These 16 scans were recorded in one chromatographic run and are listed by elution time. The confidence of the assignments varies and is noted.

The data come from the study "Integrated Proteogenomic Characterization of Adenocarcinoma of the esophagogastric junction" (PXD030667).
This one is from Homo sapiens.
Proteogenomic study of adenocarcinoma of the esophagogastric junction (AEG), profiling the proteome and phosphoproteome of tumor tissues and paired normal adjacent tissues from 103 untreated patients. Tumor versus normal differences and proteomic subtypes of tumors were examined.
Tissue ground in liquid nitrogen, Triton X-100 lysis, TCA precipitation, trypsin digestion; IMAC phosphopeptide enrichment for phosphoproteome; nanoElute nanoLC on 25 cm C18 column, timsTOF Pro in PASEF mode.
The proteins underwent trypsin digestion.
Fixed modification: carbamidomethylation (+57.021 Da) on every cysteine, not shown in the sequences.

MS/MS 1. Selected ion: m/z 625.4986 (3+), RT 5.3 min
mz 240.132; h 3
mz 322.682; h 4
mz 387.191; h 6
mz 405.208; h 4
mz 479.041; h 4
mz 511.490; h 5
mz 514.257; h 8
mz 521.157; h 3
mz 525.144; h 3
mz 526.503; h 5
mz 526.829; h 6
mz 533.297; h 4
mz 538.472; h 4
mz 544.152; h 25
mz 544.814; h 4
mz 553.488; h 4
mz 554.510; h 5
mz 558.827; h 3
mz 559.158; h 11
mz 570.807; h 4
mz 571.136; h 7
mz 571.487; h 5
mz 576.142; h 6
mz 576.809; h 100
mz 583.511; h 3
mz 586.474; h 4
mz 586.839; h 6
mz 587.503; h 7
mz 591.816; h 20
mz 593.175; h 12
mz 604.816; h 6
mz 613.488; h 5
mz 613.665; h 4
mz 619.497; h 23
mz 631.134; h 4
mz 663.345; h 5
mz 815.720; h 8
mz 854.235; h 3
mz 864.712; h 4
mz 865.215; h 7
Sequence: unassigned

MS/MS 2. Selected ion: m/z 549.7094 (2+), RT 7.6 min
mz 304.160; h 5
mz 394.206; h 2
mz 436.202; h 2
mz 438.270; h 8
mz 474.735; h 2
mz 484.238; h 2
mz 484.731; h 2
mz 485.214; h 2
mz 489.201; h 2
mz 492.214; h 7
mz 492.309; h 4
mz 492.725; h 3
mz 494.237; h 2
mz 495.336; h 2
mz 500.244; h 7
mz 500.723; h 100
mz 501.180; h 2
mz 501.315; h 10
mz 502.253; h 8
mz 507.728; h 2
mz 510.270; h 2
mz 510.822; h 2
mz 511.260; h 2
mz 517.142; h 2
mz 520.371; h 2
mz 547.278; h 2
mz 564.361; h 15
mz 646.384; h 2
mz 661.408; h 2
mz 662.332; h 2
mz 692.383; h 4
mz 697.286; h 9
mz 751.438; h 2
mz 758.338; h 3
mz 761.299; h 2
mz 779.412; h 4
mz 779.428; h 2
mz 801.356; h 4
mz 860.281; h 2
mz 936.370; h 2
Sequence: not identified

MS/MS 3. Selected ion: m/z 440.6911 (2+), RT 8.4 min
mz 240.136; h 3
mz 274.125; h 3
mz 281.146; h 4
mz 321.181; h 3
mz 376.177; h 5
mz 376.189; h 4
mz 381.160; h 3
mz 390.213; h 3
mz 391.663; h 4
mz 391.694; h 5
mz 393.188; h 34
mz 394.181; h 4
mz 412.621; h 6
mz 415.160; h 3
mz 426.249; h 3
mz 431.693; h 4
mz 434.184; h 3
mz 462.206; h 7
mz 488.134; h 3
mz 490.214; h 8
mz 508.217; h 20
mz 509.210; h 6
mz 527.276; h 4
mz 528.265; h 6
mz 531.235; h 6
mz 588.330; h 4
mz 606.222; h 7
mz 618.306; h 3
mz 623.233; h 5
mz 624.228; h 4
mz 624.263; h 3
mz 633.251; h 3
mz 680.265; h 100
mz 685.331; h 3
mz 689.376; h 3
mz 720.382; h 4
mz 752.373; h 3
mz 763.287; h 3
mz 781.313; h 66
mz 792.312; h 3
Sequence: VTGDDSMR - 0.95
Elemental formula: C33H57N11O15S | Calculated mass: 879.3756 Da | Precursor error: -9.1 ppm | Protein match: Filamin-A (FLNA, P21333)
Interpreted peaks:
  393.188 y3
  508.217 y4
  680.265 y6
  781.313 y7
  606.222 y5-NH3
  240.136 b3-H2O
  431.693 p-H2O^2

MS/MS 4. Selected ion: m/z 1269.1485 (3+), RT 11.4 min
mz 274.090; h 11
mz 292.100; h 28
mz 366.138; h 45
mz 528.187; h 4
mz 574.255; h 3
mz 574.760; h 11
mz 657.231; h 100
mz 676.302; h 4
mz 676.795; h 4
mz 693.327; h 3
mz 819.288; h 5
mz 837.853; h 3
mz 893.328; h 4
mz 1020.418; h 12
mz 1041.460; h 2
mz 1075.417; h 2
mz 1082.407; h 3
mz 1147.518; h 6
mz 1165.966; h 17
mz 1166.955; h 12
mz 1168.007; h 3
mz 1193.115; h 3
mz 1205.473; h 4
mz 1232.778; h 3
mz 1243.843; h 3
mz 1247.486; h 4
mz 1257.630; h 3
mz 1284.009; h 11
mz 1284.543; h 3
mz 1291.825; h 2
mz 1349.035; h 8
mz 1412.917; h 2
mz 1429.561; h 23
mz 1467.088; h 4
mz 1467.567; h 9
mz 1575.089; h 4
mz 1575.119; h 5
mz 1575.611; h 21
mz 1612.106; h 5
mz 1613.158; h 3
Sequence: no reliable match

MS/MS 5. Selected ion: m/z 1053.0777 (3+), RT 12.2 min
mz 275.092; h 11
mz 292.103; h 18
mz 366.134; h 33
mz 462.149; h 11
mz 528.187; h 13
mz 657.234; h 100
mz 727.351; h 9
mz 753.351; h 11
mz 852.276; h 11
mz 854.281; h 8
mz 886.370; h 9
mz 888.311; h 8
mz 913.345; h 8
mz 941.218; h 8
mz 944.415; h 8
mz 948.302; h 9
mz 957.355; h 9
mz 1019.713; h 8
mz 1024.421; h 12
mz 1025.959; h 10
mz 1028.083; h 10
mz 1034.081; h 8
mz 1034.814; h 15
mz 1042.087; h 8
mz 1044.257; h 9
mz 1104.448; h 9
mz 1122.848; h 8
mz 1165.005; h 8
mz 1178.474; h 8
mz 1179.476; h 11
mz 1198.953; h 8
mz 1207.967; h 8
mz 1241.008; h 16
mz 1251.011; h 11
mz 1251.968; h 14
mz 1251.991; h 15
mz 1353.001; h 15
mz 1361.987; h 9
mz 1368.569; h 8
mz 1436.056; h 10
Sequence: unknown

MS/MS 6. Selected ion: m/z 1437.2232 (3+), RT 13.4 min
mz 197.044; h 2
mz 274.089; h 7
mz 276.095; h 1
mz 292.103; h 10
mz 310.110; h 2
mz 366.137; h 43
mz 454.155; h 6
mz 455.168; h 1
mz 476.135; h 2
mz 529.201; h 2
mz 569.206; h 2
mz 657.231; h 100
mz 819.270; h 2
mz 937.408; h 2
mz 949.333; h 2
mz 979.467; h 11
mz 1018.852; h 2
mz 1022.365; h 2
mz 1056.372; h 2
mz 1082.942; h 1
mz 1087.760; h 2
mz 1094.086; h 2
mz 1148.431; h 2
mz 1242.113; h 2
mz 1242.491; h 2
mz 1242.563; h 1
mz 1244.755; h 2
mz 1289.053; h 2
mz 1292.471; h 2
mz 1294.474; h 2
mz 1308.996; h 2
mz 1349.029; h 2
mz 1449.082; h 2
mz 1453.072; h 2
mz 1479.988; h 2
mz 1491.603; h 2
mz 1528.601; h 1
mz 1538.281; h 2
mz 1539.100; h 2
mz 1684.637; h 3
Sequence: not identified

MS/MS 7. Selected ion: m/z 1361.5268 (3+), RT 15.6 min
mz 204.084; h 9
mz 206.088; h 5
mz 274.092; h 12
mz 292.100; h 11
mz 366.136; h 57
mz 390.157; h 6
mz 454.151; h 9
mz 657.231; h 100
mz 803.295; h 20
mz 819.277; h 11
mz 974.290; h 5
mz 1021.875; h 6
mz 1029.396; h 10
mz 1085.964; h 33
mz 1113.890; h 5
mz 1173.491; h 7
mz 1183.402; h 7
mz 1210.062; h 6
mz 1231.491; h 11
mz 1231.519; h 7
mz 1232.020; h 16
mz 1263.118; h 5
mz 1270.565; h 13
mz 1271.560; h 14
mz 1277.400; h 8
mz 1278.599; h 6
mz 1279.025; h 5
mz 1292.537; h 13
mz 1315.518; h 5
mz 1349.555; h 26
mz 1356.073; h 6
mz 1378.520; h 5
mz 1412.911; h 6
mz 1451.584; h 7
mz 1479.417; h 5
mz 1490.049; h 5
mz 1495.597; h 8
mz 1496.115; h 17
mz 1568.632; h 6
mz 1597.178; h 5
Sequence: unknown

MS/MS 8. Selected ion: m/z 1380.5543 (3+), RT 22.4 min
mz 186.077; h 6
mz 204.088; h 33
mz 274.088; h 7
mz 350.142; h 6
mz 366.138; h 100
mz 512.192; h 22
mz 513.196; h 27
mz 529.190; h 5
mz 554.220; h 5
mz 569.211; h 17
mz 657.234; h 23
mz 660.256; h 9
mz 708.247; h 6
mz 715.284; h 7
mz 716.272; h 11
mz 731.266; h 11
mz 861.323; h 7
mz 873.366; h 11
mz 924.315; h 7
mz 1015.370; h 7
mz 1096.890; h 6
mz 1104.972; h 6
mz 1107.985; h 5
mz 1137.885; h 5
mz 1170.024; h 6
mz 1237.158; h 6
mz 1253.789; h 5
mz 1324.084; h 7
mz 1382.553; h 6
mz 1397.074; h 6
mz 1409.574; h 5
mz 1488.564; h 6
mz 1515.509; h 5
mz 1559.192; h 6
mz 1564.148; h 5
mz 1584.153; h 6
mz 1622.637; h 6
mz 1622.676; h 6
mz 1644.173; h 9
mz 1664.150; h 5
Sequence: unassigned

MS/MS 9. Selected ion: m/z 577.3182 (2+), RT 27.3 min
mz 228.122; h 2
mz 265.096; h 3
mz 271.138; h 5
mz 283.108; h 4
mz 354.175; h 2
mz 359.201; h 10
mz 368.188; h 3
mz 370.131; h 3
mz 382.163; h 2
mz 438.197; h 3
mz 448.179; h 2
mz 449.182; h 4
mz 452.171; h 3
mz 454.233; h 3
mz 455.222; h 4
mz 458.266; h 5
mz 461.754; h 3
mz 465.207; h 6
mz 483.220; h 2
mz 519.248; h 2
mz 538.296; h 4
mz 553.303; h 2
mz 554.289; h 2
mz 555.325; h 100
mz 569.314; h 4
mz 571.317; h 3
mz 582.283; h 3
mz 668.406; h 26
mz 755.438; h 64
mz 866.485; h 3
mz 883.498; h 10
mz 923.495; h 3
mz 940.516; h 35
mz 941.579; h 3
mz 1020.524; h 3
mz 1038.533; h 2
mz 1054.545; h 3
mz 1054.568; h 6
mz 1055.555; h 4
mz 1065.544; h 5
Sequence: unidentified

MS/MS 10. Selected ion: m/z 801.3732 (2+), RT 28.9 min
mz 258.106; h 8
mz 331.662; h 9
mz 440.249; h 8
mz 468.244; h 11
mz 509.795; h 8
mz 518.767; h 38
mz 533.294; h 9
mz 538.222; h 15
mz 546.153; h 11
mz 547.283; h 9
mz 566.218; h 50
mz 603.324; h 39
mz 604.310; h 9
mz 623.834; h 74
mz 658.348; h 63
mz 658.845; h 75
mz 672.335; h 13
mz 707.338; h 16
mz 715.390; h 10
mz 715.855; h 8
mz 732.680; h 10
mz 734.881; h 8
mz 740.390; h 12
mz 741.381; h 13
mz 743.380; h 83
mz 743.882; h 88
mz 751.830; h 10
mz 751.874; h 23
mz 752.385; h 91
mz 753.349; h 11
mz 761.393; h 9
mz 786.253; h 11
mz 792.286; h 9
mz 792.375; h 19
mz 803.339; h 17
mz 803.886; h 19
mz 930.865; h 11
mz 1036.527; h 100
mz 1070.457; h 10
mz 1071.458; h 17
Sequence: unidentified

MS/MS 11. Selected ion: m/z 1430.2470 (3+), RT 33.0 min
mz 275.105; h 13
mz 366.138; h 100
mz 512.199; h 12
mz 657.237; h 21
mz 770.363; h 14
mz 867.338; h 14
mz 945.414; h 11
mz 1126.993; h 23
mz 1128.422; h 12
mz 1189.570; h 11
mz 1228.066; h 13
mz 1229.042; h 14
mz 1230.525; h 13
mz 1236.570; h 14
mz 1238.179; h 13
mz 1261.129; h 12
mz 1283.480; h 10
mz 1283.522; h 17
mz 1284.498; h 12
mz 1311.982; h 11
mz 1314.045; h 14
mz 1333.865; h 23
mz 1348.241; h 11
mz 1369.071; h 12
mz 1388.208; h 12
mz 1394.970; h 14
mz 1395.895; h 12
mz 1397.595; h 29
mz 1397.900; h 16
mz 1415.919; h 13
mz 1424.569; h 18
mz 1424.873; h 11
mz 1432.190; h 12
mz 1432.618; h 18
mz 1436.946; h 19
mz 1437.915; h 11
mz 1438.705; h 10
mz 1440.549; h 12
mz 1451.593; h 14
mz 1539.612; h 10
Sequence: no reliable match

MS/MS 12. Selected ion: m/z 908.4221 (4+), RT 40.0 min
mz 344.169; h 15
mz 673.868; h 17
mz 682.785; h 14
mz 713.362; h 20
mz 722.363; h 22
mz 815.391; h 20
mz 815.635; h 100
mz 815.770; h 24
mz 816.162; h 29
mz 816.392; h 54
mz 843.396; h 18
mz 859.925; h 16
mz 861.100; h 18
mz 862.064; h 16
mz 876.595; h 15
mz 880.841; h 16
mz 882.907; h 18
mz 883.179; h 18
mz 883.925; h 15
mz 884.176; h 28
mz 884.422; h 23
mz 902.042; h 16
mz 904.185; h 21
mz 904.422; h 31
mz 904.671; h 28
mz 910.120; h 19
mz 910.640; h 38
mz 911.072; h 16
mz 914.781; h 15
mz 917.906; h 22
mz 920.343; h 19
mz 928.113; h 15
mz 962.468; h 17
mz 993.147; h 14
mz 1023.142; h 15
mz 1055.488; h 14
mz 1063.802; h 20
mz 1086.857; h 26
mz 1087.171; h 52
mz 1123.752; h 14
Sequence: unidentified

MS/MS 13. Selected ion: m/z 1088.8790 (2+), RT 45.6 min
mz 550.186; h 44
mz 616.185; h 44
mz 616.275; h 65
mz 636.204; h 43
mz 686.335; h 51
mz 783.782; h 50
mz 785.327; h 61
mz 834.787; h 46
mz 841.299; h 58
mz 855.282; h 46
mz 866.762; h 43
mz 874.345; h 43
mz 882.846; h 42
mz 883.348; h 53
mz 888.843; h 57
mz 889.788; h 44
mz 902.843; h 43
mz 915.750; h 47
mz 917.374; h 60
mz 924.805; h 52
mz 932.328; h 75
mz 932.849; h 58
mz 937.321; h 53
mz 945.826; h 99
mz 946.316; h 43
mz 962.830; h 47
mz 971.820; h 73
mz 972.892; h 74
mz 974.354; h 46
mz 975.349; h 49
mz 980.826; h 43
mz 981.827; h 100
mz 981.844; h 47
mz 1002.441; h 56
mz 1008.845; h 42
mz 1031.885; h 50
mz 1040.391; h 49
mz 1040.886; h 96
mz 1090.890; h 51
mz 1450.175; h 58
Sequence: unknown

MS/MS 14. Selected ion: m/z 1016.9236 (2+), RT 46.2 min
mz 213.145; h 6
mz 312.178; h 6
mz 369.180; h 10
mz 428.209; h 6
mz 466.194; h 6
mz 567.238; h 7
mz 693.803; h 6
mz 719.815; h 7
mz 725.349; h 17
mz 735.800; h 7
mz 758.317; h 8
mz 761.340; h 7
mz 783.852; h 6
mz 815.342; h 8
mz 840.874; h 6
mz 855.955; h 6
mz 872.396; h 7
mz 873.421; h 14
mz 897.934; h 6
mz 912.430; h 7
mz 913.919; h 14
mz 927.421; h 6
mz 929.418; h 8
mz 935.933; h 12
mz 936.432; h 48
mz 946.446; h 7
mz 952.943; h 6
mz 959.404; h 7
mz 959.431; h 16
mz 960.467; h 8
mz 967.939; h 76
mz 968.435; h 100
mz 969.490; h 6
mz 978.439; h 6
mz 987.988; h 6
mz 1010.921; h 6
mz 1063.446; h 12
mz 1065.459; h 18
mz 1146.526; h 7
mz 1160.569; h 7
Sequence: GS(ph)LEENLFHEM(ox)ETCLK - 0.75
Interpreted peaks:
  1063.446 y8
  783.852 y12^2
  1146.526 y9-CH4SO
  369.180 b4-H3PO4
  725.349 b7-H3PO4
  758.317 b13-H3PO4^2
  967.939 p-H3PO4^2
  968.435 p-H3PO4^2 M+1

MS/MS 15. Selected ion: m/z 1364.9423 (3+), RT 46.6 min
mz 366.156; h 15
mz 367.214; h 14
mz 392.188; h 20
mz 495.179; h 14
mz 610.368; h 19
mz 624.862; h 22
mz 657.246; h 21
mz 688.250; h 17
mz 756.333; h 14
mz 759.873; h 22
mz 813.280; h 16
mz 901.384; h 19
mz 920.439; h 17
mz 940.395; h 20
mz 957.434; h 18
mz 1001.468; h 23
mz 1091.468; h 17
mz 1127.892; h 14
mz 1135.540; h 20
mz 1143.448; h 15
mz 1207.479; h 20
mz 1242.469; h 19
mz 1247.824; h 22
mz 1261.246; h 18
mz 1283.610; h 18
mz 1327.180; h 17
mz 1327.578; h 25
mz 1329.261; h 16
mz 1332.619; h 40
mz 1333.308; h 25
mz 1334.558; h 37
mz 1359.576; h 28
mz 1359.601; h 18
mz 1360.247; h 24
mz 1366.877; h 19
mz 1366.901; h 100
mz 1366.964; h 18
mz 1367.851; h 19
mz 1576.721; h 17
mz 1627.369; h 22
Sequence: not identified

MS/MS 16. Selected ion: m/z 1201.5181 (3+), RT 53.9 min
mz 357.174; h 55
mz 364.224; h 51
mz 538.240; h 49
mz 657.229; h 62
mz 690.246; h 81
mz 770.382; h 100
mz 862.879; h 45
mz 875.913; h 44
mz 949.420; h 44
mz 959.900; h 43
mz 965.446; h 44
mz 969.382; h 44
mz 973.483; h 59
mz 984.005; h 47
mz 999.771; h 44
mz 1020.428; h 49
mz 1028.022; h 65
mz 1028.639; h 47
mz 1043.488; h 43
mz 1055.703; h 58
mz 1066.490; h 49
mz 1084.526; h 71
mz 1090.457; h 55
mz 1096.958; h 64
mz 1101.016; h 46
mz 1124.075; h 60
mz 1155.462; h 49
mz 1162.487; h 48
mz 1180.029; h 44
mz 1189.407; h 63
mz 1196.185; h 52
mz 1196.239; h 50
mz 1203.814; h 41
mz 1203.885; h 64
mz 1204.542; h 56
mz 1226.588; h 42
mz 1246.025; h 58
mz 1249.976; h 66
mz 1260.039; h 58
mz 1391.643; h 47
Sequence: no peptide assigned